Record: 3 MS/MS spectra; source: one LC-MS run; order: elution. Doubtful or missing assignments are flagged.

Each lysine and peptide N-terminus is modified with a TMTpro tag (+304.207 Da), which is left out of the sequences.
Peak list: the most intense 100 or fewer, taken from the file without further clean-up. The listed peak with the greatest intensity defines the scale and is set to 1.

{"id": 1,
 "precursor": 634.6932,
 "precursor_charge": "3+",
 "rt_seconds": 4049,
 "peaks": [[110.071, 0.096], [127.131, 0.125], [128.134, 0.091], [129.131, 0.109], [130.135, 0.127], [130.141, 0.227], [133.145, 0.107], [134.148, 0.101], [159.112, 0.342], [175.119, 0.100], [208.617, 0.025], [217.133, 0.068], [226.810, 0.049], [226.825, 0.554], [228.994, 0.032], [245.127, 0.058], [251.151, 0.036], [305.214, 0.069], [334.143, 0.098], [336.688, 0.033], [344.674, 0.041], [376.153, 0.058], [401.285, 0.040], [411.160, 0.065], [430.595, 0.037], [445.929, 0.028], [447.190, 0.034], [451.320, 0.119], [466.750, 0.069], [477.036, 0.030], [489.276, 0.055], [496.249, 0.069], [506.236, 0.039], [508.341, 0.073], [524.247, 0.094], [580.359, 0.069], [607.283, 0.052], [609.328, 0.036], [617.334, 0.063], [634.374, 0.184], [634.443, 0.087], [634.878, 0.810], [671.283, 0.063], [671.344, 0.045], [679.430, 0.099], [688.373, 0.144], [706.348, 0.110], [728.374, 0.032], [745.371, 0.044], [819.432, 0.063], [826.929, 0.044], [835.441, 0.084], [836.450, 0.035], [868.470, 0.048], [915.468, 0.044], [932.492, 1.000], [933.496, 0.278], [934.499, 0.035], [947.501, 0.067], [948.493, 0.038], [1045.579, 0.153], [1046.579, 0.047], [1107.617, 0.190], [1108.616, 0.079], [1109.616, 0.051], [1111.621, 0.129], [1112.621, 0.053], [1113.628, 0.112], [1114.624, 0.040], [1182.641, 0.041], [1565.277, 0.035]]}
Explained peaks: no assignments
Peptide matches: none found

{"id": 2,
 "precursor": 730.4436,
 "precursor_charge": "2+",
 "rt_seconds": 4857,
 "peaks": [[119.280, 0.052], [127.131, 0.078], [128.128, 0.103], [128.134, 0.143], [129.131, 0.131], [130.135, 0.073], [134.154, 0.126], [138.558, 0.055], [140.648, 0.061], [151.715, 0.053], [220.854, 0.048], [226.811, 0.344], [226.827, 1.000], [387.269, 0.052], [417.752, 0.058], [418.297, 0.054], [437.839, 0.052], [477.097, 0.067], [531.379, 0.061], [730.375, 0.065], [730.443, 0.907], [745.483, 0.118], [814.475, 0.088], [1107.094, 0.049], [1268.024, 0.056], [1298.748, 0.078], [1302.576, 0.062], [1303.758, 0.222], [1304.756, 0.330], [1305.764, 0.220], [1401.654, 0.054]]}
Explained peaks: no assignments
Peptide matches: no peptide assigned

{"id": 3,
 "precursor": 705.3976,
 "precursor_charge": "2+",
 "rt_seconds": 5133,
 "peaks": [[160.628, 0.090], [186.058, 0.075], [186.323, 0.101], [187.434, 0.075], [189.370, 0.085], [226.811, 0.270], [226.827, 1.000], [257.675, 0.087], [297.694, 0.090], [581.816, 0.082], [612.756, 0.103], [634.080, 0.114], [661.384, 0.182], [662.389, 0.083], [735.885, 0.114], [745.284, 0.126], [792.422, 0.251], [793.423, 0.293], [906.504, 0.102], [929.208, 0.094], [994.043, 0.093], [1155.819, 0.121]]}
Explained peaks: no assignments
Peptide matches: not identified

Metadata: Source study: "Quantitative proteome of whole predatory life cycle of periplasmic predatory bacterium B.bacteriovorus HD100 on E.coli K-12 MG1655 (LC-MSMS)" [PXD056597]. Sampled organism(s): Bdellovibrio bacteriovorus HD100. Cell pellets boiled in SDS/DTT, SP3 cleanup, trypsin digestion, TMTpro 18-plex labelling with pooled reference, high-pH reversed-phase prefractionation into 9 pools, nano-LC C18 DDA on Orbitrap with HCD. The sample: strain: HD100 and K-12 MG1655; material: cell pellet; genotype: wild type; medium: Ca/HEPES buffer. Protein digestion was performed with trypsin. The experiment used Orbitrap Fusion Lumos as its mass spectrometer.